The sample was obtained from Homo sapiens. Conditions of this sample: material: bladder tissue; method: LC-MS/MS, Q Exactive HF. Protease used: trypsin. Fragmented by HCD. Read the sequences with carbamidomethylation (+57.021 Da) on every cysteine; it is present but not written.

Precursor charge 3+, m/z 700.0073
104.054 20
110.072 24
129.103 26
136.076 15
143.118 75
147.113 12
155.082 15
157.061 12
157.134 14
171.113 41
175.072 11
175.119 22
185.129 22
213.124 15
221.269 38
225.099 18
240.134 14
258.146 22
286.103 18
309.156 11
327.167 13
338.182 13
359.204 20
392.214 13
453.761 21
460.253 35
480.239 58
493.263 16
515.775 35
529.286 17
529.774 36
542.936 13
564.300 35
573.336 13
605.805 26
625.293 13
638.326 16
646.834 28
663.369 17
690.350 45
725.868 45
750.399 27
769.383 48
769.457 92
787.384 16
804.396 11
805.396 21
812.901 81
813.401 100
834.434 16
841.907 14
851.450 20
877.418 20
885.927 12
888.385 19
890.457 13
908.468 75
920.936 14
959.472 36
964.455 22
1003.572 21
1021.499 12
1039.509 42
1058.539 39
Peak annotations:
175.119,y1
359.204,y3
460.253,y4
573.336,y5
769.457,y7
453.761,y8^2
1003.572,y9
646.834,y12^2
690.350,y13^2
725.868,y14^2
769.383,y15^2
812.901,y16^2
877.418,y17^2
920.936,y18^2
964.455,y19^2
171.113,b2
258.146,b3
638.326,y12-NH3^2
240.134,b3-H2O
327.167,b4-H2O
143.118,a2
157.061,int SS-H2O
175.072,int SS
110.072,imm H
813.401,y16^2 iso1
Ranked matches:
- GLSSESSASSDSPHPVITPSR, probability 99%
Error: +1.3 ppm
Share of listed intensity explained: 49%
From protein: Mucin-20 (MUC20, Q8N307)
Location: 171-191
Measured neutral mass: 2097.000 Da
Residues whose order the peaks leave open: G1-L2, S10-S12, P15-V16, P19-S20